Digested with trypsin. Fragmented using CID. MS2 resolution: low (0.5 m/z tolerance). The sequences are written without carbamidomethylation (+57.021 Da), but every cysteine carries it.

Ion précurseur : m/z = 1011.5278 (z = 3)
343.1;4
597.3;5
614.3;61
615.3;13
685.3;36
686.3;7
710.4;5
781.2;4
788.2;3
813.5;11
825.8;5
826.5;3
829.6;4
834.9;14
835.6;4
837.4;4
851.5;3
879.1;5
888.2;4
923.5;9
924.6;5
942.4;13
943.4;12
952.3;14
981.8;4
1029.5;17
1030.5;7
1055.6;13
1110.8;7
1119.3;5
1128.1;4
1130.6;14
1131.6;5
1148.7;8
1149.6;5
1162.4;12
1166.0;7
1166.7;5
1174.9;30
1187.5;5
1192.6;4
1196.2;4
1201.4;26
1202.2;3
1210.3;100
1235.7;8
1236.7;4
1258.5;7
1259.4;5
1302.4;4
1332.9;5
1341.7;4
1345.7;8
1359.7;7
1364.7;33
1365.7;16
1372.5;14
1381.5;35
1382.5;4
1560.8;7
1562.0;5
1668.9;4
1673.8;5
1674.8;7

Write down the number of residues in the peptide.
Number of residues: 30.

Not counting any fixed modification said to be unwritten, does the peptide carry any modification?
No reportable modification.

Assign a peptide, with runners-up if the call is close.
1) VVAVNNIGRGPASEPVLTQTSEQAPSSAPR	99%

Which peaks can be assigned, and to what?
- 343.1: y3
- 597.3: b6
- 614.3: y6
- 615.3: y6 iso1
- 685.3: y7
- 686.3: y7 iso1
- 710.4: b7
- 781.2: b16^2+
- 813.5: y8
- 834.9: y16^2+
- 837.4: b17^2+
- 879.1: b18-18^2+
- 888.2: b18^2+
- 923.5: b9
- 924.6: b9 iso1
- 942.4: y9
- 952.3: b19^2+
- 1029.5: y10
- 1030.5: y10 iso1
- 1055.6: y21^2+
- 1110.8: b22^2+
- 1130.6: y11 or b12-18
- 1148.7: b12
- 1149.6: b12 iso1
- 1162.4: y23^2+
- 1174.9: b23^2+
- 1201.4: b24-18^2+ or b24-17^2+
- 1210.3: b24^2+
- 1235.7: b13
- 1236.7: b13 iso1
- 1302.4: b26^2+
- 1332.9: y26^2+
- 1341.7: y13-18
- 1345.7: b27^2+
- 1359.7: y13
- 1364.7: b14
- 1365.7: b14 iso1
- 1372.5: b28-18^2+ or b28-17^2+
- 1381.5: b28^2+
- 1560.8: b16
- 1562.0: b16 iso1
- 1668.9: y16
- 1673.8: b17
- 1674.8: b17 iso1

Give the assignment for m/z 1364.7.
The m/z 1364.7 peak is b14, meaning the first 14 residues (VVAVNNIGRGPASE), charge 1+.

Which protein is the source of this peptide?
Receptor-type tyrosine-protein phosphatase delta (Ptprd, Q64487, Mus musculus), residues 393 to 422; number of other genes with the same peptide: 1.

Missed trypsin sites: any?
No cut occurred after R9, so the count is 1.